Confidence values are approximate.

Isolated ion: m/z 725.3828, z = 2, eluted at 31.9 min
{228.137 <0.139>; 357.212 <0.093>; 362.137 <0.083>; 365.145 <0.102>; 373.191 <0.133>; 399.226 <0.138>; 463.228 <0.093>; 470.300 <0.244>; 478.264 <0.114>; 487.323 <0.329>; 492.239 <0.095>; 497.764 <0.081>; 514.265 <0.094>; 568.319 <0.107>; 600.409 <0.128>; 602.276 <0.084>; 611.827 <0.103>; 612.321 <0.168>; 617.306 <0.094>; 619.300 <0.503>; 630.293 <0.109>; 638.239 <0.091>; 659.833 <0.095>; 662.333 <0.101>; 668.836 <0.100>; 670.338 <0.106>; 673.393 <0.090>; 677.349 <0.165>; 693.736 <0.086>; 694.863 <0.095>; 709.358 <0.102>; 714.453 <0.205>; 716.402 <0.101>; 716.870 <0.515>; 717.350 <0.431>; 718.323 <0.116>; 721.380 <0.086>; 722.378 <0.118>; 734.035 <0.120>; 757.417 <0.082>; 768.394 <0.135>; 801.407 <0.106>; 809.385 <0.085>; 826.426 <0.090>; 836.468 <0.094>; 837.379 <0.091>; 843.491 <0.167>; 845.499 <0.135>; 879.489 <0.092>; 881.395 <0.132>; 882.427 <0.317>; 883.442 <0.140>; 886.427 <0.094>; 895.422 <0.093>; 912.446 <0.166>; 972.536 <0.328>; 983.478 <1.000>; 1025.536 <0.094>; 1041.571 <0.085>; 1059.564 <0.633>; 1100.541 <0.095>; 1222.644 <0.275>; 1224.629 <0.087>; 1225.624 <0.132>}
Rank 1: INYSEENLNLIK (confidence 0.99)
PTMs: none
Calculated mass: 1448.7511 Da
Precursor error: -0.0 ppm
Matched intensity: 35%
Cleavages seen: 8 of 11
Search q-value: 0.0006
Neutral mass: 1448.751 Da
Stretches of unproven order: N9-K12
Marked peaks:
m/z 487.32: y4
m/z 600.41: y5
m/z 714.45: y6
m/z 843.49: y7
m/z 972.54: y8
m/z 1059.56: y9
m/z 1222.64: y10
m/z 611.83: y10^2+
m/z 668.84: y11^2+
m/z 228.14: b2
m/z 470.30: y4-NH3
m/z 478.26: y8-NH3^2+
m/z 1041.57: y9-H2O
m/z 659.83: y11-H2O^2+
m/z 373.19: b3-H2O
m/z 716.87: precursor-NH3^2+
m/z 365.15: internal-NYS

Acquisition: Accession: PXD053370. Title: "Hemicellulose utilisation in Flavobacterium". Species of origin: Flavobacterium sp. F52. The sample: material: whole cells; medium: minimal A medium with glucose. Protease: trypsin. Note that the instrument was Orbitrap Fusion.